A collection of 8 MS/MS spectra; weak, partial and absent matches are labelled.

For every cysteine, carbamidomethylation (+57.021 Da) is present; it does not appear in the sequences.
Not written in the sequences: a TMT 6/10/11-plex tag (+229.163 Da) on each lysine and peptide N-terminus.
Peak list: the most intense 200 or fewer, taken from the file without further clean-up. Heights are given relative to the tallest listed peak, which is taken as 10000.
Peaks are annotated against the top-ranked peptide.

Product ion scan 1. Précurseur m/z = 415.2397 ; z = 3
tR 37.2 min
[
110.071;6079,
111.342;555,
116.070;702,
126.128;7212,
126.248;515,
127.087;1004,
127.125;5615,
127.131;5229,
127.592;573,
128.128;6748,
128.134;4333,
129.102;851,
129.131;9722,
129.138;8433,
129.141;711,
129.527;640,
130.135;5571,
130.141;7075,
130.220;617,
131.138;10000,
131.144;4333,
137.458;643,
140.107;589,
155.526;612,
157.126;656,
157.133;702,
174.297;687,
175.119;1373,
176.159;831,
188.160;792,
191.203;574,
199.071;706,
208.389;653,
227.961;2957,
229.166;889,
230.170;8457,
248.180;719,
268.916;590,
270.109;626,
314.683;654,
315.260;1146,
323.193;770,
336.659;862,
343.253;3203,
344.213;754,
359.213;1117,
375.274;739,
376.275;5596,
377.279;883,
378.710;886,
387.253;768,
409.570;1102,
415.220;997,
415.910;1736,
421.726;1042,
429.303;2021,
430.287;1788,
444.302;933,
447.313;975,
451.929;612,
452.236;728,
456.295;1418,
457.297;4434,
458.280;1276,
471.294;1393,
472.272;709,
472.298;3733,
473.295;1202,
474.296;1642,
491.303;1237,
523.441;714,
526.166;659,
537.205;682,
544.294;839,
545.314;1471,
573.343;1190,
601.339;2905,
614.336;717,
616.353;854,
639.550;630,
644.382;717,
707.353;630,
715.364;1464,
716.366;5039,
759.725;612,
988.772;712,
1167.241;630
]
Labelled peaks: reporter ion at 131.138; reporter ion at 129.131; intact tag at 230.170; reporter ion at 129.138; reporter ion at 126.128; reporter ion at 130.141; reporter ion at 128.128; immonium H at 110.071; reporter ion at 127.125; y_1 at 376.275; reporter ion at 130.135; reporter ion at 127.131; reporter ion at 128.134; reporter ion at 131.144; a_2 at 430.287; b_3 at 545.314; b_2 at 458.280; y_2 at 491.303; y_2-H2O at 473.295; precursor-NH3³⁺ at 409.570; y_1 13C at 377.279; b_4 at 616.353; reporter ion at 129.141; y_3²⁺ at 314.683
Proposed peptide: DLSAHDK [low, 60%]

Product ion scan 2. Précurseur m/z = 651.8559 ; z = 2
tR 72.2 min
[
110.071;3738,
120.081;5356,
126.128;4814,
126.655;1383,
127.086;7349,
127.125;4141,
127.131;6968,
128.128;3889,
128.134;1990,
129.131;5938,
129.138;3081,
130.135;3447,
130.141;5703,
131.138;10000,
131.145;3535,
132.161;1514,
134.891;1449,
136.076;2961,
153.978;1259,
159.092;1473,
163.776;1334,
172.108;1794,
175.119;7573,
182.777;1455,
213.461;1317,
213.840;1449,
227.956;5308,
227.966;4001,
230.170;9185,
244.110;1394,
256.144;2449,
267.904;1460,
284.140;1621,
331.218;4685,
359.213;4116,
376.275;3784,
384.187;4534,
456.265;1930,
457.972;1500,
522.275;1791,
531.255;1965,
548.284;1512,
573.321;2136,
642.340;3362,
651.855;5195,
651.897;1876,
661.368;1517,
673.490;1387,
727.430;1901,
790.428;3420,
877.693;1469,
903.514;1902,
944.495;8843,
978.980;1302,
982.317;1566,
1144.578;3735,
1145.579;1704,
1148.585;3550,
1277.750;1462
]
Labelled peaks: reporter ion at 131.138; intact tag at 230.170; y_7 at 944.495; y_1 at 175.119; reporter ion at 127.131; reporter ion at 129.131; reporter ion at 130.141; immonium F at 120.081; precursor²⁺ at 651.855; reporter ion at 126.128; a_1 at 331.218; y_3-NH3 at 384.187; reporter ion at 127.125; b_1 at 359.213; reporter ion at 128.128; reporter ion at 131.145; reporter ion at 130.135; b_3 at 642.340; reporter ion at 129.138; reporter ion at 128.134; y_4-NH3 at 531.255; b_2 at 456.265; y_5 at 661.368; y_4 at 548.284; immonium W at 159.092
Proposed peptide: EPWLFPER [moderate, 65%]

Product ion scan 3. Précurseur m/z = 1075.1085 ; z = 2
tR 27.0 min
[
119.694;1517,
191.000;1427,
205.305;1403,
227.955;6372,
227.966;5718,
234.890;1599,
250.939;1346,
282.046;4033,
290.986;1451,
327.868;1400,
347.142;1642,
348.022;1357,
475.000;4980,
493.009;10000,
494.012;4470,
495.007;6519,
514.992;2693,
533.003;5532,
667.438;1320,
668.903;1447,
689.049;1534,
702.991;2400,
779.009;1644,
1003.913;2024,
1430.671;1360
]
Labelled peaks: -
Proposed peptide: unidentified

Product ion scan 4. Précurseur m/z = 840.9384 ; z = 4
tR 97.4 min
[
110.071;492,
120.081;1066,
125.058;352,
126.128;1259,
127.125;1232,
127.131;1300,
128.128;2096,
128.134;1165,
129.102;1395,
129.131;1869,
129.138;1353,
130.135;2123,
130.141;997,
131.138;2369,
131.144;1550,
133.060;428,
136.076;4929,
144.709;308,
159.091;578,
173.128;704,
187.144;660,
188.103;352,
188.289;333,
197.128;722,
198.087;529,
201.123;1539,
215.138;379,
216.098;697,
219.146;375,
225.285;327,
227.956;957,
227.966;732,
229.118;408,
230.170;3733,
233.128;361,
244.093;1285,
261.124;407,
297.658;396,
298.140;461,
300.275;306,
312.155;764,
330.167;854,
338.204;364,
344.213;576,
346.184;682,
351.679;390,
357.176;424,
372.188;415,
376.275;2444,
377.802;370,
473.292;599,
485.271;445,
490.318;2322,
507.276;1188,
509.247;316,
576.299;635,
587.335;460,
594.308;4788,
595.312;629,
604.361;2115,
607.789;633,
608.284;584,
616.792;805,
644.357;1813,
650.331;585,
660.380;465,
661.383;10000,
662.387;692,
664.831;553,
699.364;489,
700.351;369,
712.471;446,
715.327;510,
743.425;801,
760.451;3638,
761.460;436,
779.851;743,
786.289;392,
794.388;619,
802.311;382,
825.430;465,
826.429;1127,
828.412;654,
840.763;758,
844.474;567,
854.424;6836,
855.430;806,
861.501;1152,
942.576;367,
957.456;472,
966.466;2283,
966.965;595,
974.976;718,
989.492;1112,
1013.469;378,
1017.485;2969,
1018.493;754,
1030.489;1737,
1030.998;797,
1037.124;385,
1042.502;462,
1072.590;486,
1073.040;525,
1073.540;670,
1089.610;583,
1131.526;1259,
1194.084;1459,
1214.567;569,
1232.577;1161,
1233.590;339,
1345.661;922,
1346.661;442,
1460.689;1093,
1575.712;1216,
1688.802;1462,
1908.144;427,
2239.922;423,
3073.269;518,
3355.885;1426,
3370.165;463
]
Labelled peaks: -
Proposed peptide: unidentified

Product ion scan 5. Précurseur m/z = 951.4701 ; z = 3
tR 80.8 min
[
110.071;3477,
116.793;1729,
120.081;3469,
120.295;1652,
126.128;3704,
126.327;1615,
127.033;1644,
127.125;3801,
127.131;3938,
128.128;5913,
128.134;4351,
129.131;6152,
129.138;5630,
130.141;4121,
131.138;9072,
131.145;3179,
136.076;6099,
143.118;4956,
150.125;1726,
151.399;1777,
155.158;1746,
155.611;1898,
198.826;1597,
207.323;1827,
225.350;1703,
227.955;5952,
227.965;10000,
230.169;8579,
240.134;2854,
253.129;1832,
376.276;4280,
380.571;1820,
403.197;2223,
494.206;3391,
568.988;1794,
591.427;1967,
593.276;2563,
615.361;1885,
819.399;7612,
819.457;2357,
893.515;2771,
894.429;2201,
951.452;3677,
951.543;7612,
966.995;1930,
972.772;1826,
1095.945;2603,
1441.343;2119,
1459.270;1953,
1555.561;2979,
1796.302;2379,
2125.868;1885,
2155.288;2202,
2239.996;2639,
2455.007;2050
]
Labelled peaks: -
Proposed peptide: no reliable match

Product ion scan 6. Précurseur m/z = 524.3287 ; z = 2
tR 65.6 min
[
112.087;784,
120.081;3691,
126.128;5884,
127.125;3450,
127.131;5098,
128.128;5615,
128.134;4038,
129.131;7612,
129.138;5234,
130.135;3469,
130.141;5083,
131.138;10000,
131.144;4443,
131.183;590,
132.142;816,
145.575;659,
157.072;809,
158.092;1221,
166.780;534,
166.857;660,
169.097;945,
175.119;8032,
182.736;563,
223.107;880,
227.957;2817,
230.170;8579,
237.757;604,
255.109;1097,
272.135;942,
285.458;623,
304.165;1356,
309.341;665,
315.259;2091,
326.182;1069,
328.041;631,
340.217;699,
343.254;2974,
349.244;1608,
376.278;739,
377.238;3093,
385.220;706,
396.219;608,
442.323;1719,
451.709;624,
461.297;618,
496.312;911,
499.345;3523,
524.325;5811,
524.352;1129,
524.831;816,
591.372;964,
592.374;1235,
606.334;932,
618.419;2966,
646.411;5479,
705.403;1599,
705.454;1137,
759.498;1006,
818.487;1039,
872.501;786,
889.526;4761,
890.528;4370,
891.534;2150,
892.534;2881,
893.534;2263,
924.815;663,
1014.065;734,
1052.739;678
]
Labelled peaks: reporter ion at 131.138; intact tag at 230.170; y_1 at 175.119; reporter ion at 129.131; reporter ion at 126.128; precursor²⁺ at 524.325; reporter ion at 128.128; b_4 at 646.411; reporter ion at 129.138; reporter ion at 127.131; reporter ion at 130.141; reporter ion at 131.144; reporter ion at 128.134; immonium F at 120.081; b_3 at 499.345; reporter ion at 130.135; reporter ion at 127.125; b_1 at 343.254; a_4 at 618.419; a_1 at 315.259; b_2 at 442.323; y_6 at 705.403; internal VGF at 304.165; y_1-NH3 at 158.092; b_5 at 759.498; y_2-NH3 at 272.135; y_5 at 606.334; reporter ion 13C at 132.142; precursor²⁺ 13C at 524.831; immonium R-NH3 at 112.087; y_3-NH3 at 385.220
Proposed peptide: LVGFINR [high, 90%]
Molecular formula: C46[13C]4H83N12[15N]O11
Calculated monoisotopic mass: 1046.6440 Da
Precursor error: -1.1 ppm
Intensity explained: 71%
Residues whose order the peaks leave open: none

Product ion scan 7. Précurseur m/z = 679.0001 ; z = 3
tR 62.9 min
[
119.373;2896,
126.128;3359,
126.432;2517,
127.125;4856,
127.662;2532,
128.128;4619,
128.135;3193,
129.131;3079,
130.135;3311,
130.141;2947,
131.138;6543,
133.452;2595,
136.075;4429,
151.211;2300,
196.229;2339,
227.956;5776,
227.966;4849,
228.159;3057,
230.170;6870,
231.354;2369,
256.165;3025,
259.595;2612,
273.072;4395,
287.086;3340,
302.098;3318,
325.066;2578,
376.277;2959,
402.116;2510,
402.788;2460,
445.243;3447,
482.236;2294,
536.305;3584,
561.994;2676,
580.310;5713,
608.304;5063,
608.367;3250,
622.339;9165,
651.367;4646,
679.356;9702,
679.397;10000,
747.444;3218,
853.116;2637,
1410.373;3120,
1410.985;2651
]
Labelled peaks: -
Proposed peptide: unknown

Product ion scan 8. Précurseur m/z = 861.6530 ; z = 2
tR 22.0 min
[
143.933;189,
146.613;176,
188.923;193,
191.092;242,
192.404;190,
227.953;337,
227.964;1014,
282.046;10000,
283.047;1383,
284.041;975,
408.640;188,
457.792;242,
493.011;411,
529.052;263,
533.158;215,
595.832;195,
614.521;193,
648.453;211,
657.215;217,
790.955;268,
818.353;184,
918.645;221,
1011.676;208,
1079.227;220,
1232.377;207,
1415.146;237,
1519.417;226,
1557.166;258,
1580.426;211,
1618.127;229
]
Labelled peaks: -
Proposed peptide: unassigned

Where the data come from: Biological source: Drosophila melanogaster. Proteins were subjected to digestion with trypsin. Spectra from Orbitrap Fusion, fragmentation method HCD.